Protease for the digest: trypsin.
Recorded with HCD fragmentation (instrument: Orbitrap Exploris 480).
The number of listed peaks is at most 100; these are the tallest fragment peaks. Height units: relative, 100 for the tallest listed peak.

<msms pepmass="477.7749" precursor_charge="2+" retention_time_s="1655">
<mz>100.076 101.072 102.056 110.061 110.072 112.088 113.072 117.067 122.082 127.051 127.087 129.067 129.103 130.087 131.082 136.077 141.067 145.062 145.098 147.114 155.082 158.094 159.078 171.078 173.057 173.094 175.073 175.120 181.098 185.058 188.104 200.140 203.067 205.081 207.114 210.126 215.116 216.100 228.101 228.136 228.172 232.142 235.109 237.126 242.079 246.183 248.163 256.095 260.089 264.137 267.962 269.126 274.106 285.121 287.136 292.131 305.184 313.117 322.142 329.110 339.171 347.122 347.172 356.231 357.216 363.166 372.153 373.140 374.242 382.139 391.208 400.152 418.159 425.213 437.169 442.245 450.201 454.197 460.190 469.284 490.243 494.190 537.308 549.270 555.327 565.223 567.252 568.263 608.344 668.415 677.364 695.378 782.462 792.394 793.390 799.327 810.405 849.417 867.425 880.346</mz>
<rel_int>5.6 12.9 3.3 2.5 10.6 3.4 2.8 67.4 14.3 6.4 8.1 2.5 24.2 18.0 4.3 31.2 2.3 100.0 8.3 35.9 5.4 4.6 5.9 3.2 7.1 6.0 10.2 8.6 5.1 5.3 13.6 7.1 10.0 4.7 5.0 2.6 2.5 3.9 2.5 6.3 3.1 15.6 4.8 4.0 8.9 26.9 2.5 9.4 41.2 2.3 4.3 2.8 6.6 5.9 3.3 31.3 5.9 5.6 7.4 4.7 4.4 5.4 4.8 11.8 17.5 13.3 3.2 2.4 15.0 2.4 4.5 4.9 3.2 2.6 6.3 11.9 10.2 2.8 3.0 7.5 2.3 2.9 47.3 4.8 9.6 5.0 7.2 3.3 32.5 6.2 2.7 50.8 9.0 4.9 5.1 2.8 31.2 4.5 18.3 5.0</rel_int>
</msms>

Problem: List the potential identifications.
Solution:
1. ATNLIHGTK (0.99)

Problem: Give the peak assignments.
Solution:
  147.114 y1
  248.163 y2
  305.184 y3
  442.245 y4
  555.327 y5
  668.415 y6
  782.462 y7
  173.094 b2
  287.136 b3
  129.103 y1-18
  130.087 y1-17
  425.213 y4-17
  155.082 b2-18
  269.126 b3-18
  145.098 a2
  110.072 Imm-H

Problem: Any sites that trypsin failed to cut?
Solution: None present.

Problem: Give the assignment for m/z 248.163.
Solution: mz=248.163; ion=y2; description=the last 2 residues (TK), charge 1+

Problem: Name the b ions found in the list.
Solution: b2 and b3.